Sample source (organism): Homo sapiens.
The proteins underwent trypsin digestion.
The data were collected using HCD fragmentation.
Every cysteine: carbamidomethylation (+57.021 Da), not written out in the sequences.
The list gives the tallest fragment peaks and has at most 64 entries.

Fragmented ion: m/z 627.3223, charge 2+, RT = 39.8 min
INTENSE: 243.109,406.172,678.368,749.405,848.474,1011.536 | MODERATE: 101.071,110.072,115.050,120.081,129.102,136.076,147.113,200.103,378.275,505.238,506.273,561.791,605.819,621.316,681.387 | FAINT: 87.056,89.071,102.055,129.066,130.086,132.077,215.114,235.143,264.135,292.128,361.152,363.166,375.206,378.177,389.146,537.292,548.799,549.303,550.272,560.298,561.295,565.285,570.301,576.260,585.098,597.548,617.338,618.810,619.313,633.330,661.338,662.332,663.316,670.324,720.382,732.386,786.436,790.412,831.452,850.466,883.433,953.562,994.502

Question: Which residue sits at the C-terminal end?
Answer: The residue is lysine (K).

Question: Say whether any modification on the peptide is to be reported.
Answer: Yes. Modification entry: carbamylation on the N-terminus.

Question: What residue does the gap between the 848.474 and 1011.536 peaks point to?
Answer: Taking the difference yields 163.062, in agreement with tyrosine (Y), residue mass 163.063.

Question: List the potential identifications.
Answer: [Carbamyl]-AQYVAGNGFRK 99%

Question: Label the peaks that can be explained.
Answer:
- 749.405: y7
- 243.109: b2
- 848.474: y8
- 406.172: b3
- 678.368: y6
- 1011.536: y9
- 101.071: immonium Q
- 129.102: y1-H2O
- 115.050: b1
- 147.113: y1
- 136.076: immonium Y
- 561.791: y10-NH3 2+
- 506.273: y9 2+
- 505.238: b4
- 120.081: immonium F
- 130.086: y1-NH3
- 732.386: y7-NH3
- 378.177: a3
- 570.301: y10 2+
- 215.114: a2
- 619.313: parent-NH3 2+ 13C
- 389.146: b3-NH3
- 618.810: parent-NH3 2+
- 661.338: y6-NH3
- 994.502: y9-NH3
- 87.056: a1
- 264.135: int(QY-CO)
- 292.128: int(QY)
- 831.452: y8-NH3
- 375.206: y7 2+
- 129.066: int(AG)